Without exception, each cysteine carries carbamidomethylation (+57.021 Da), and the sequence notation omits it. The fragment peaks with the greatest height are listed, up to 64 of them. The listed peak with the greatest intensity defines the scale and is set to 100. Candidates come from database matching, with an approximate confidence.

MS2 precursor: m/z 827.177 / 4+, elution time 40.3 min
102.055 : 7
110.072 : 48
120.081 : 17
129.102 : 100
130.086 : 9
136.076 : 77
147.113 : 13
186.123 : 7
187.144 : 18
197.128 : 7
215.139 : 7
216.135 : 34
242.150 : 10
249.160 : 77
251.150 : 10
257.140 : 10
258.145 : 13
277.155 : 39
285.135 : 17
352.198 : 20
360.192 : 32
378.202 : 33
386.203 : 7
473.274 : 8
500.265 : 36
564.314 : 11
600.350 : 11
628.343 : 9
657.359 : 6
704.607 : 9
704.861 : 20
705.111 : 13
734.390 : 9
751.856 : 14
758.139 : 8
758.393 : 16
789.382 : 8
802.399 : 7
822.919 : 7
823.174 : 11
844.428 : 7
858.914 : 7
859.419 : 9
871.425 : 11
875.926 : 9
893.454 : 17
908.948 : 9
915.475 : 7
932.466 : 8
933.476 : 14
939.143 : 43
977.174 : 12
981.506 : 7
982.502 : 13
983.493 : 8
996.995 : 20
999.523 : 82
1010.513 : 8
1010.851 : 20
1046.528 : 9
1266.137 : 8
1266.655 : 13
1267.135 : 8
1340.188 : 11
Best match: YITIHFNTDSSRPFAIEVSKPINRDEQK
Reliability: confident, 99%
PTMs: none
Monoisotopic mass: 3304.6840 Da
Explained intensity: 84%
Cleavages seen: 14 of 27
Stretches of unproven order: Y1-I2, N7-D9, S10-A15, P21-I22, N23-Q27
Peak annotations: 102.055 is Imm-E, 110.072 is Imm-H, 120.081 is Imm-F, 129.102 is y1-H2O, 130.086 is y1-NH3, 136.076 is Imm-Y, 147.113 is y1, 187.144 is int(IT-CO), 197.128 is int(IT-H2O), 215.139 is int(IT), 216.135 is int(SK), 249.160 is a2, 251.150 is int(IH), 257.140 is int(HF-CO), 258.145 is y2-NH3, 277.155 is b2, 285.135 is int(HF), 352.198 is int(TIH), 360.192 is b3-H2O, 378.202 is b3, 386.203 is y3-H2O, 473.274 is b4-H2O, 500.265 is y8^2+, 564.314 is y9^2+, 600.350 is a5, 628.343 is b5, 657.359 is y11^2+, 734.390 is y19^3+, 758.139 is y26^4+, 758.393 is y26^4+ isotope, 789.382 is y6, 822.919 is prec-NH3^4+, 823.174 is prec-NH3^4+ isotope, 844.428 is y22^3+, 875.926 is b15^2+, 893.454 is y23^3+, 932.466 is b16^2+, 939.143 is y24^3+, 981.506 is y8-H2O, 982.502 is y8-NH3, 996.995 is b17^2+, 999.523 is y8, 1010.513 is y26^3+, 1010.851 is y26^3+ isotope, 1046.528 is b18^2+, 1266.137 is y22^2+

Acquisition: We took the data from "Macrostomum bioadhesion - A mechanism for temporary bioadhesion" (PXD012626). The biological material was derived from Macrostomum lignano. Experimental condition: strain: DV1. Digestion was done with trypsin. MS/MS on Q Exactive, fragmentation by HCD.